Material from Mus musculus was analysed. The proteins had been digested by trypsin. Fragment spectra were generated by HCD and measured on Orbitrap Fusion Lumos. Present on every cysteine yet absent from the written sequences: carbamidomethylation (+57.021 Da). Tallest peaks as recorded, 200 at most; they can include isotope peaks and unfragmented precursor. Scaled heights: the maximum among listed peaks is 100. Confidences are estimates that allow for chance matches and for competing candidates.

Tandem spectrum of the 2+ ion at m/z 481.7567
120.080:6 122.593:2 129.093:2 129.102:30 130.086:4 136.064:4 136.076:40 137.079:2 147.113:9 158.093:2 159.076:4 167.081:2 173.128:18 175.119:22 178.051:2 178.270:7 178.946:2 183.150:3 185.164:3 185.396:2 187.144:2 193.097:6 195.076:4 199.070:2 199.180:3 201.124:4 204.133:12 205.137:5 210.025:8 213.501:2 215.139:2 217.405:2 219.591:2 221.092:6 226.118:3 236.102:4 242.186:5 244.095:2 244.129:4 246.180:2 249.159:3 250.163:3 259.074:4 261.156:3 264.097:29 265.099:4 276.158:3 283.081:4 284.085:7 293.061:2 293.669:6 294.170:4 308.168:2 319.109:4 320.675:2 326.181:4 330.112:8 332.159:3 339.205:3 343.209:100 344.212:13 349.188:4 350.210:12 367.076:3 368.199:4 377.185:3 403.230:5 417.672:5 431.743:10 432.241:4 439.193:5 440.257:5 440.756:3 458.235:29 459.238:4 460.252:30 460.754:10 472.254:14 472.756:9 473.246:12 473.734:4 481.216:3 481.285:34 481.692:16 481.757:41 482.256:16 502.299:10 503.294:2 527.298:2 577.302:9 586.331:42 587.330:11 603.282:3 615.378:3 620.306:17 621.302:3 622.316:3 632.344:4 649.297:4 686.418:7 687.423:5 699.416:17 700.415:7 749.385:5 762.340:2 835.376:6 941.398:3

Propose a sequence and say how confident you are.
[Carbamyl]-GYLKDPAR
Certainty: highly likely

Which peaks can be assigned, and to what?
m/z 175.119: y1
m/z 343.209: y3
m/z 458.235: y4
m/z 586.331: y5
m/z 293.669: y5(2+)
m/z 699.416: y6
m/z 350.210: y6(2+)
m/z 431.743: y7(2+)
m/z 264.097: b2
m/z 377.185: b3
m/z 620.306: b5
m/z 158.093: y1-NH3
m/z 326.181: y3-NH3
m/z 603.282: b5-NH3
m/z 236.102: a2
m/z 349.188: a3
m/z 473.246: precursor-NH3(2+)
m/z 481.757: precursor(2+)
m/z 242.186: int. LK
m/z 244.129: int. KD
m/z 136.076: immonium Y
m/z 137.079: immonium Y iso1
m/z 265.099: b2 iso1
m/z 294.170: y5(2+) iso1
m/z 344.212: y3 iso1
m/z 432.241: y7(2+) iso1
m/z 459.238: y4 iso1
m/z 482.256: precursor(2+) iso1
m/z 587.330: y5 iso1
m/z 700.415: y6 iso1